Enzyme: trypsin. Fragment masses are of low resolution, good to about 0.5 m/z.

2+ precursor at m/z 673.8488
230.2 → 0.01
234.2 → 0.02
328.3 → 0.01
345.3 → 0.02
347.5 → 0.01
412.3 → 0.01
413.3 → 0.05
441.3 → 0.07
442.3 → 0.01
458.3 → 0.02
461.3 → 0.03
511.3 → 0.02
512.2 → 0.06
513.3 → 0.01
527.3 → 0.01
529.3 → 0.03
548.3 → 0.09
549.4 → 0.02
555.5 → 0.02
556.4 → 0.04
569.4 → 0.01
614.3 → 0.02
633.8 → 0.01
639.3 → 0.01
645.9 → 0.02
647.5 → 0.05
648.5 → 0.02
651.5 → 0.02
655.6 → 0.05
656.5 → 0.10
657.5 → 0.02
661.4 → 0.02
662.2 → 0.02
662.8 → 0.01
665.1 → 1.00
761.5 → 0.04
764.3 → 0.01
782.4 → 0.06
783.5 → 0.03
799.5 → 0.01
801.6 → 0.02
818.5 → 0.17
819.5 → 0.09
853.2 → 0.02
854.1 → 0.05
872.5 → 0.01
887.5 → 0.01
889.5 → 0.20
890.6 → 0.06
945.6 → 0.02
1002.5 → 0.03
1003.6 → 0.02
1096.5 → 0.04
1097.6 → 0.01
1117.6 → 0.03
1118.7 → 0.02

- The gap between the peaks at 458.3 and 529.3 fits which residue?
  The observed gap, 71.0, agrees with the residue mass of alanine (A), 71.0.

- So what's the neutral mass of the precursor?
  1345.683 Da, i.e. (m/z − 1.00728) × 2.

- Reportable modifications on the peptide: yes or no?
  None.

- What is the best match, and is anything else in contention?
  {"QTDIAGNVSNLSK": 0.99}

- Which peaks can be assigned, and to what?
  y2 (234.2), b4-NH3 (441.3), b4-NH3 iso1 (442.3), b4 (458.3), y4 (461.3), b5-NH3 (512.2), b5-NH3 iso1 (513.3), b5 (529.3), y5 (548.3), y5 iso1 (549.4), y6 (647.5), y6 iso1 (648.5), precursor-H2O++ (665.1), y7 (761.5), b8-NH3 (782.4), b8-NH3 iso1 (783.5), y8 (818.5), y8 iso1 (819.5), y9 (889.5), y9 iso1 (890.6), y10 (1002.5), y10 iso1 (1003.6), b11-NH3 (1096.5), b11-NH3 iso1 (1097.6), y11 (1117.6), y11 iso1 (1118.7)